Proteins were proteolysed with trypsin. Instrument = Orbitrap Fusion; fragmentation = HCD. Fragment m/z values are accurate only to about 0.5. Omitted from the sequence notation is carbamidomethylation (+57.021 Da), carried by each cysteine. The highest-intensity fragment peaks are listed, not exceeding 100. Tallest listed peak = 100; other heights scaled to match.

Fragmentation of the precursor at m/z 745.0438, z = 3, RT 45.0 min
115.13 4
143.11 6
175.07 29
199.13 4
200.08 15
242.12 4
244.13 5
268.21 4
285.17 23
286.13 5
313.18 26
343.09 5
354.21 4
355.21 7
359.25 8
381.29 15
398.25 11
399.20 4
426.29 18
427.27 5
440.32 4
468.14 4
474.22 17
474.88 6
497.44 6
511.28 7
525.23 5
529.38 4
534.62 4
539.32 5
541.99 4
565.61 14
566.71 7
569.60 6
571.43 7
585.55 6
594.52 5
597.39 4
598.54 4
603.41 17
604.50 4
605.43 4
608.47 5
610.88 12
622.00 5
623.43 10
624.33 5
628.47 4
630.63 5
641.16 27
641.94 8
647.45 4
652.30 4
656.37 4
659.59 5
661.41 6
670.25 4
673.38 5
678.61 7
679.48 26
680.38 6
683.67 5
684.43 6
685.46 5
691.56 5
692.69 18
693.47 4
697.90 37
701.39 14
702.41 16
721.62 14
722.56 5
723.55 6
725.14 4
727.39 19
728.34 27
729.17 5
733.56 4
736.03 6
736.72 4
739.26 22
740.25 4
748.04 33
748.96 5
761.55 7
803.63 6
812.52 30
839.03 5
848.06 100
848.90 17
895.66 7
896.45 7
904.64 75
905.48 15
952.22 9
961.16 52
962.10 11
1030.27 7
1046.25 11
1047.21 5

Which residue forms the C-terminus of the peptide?
Arginine, written R.

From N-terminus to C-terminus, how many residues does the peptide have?
A total of 21 residues.

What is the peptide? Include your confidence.
AAGLLIAEHHSADADRAMIDR
Reliability: very high, 99%

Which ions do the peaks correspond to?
{"b2+": 143.11, "y1+": 175.07, "b3+": 200.08, "a4+": 285.17, "b4+": 313.18, "y6++": 381.29, "a5+": 398.25, "b5+": 426.29, "b5+ isotope": 427.27, "y8++": 474.22, "b6+": 539.32, "y15+++": 565.61, "y16+++": 603.41, "y11++": 610.88, "y17+++": 641.16, "y12++ or b14++": 679.48, "y19+++": 697.90, "y20+++": 721.62, "b15-H2O++ or b15-NH3++": 728.34, "y13++": 748.04, "y14++": 812.52, "y15++": 848.06, "y16++": 904.64, "y17++": 961.16, "y19++": 1046.25}

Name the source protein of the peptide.
ATP synthase subunit b (atpF, A0A7Y7QW15, Sphingomonas sanguinis), residues 191 to 211.

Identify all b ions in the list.
b2, b3, b4, b5 and b6.

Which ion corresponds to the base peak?
The peak at m/z 848.06 belongs to y15++, i.e. the last 15 residues (AEHHSADADRAMIDR), charge 2+.

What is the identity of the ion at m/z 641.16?
The peak at m/z 641.16 comes from y17+++, that is, the last 17 residues (LIAEHHSADADRAMIDR), charge 3+.